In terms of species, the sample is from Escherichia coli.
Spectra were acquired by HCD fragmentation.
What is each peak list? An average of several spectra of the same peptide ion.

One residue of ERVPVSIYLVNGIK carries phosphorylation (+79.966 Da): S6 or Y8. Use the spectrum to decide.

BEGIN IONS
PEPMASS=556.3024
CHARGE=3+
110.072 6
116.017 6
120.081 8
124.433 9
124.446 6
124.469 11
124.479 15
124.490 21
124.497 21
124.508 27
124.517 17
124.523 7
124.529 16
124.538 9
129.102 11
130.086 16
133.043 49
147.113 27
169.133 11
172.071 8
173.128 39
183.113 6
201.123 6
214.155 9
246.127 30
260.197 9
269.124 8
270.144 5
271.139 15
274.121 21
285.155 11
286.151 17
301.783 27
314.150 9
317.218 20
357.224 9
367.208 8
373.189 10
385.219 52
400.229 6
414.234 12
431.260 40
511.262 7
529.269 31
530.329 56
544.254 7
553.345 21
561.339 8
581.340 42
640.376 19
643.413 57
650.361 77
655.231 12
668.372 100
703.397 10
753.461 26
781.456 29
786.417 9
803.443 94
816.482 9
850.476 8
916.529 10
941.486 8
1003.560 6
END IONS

The site is Y8, and the peptide is written ERVPVSIY(ph)LVNGIK. Agreement with b6 at 668.372 and b7 at 781.456 is found for Y8 but not for S6.

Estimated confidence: near certain, 99%
Annotated peaks: y1 +K 147.113, y2 +I 260.197, y3 +G 317.218, y4 +N 431.260, y5 +V 530.329, y6 +L 643.413, b2 +ER 286.151, b3 +V 385.219, b5 +PV 581.340, b6 +S 668.372, b7 +I 781.456, y1-H2O 129.102, y1-NH3 130.086, y4-NH3 414.234, b2-NH3 269.124, b3-H2O 367.208, b6-H2O 650.361, a3 357.224, a5 553.345, a6 640.376, a7 753.461, NG internal 172.071, SI-CO internal 173.128, SI-H2O internal 183.113, SI internal 201.123, VNG internal 271.139, NGI internal 285.155